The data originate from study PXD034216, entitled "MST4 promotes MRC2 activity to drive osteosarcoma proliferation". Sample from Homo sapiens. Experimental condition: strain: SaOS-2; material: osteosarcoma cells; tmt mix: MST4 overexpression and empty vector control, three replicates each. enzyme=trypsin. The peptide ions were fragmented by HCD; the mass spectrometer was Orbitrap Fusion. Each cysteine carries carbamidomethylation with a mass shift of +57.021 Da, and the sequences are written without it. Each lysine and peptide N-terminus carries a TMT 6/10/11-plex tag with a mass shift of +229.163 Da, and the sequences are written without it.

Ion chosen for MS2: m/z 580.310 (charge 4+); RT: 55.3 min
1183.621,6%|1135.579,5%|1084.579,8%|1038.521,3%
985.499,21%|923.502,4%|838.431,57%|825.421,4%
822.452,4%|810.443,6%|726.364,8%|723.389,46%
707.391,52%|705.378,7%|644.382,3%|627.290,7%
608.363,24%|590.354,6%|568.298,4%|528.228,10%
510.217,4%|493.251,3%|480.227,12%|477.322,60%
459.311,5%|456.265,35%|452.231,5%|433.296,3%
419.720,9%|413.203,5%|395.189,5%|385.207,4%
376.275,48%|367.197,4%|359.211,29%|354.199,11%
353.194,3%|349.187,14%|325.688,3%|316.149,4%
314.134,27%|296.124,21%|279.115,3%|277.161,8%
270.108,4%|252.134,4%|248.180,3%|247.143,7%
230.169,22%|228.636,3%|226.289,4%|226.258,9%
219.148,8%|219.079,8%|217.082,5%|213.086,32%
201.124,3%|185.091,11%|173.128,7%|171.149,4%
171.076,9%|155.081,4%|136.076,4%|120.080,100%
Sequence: EPPPGMFVVPDTVDMTK [0.99]
Formula: C99[13C]8H170N20[15N]2O30S2; Theoretical neutral mass: 2317.2104 Da; Matched intensity: 83%; Cleavages seen: 12 of 16; Species: Homo sapiens; Order not shown by the fragments: P3-G5, P10-D11
Interpreted peaks: imm F (120.08) | int. PG (155.08) | int. TV-CO (173.13) | int. PD-CO (185.09) | int. TV (201.12) | int. PD (213.09) | int. DT (217.08) | int. FV-CO (219.15) | intact tag (230.17) | int. FV (247.14) | int. PPG (252.13) | int. MF (279.12) | int. PDT-H2O (296.12) | int. PDT (314.13) | int. DTV (316.15) | int. PPPG (349.19) | y(4)-H2O++ (353.19) | b(1) (359.21) | y(1) (376.28) | int. VPDT (413.20) | b(2) (456.27) | y(2)-H2O (459.31) | y(2) (477.32) | int. PPPGM (480.23) | int. PDTVD (528.23) | y(8)++ (568.30) | y(3)-H2O (590.35) | y(3) (608.36) | int. PPPGMF (627.29) | y(4)-H2O (705.38) | b(5) (707.39) | y(4) (723.39) | y(5) (822.45) | b(6) (838.43) | y(6) (923.50) | b(7) (985.50) | y(8) (1135.58)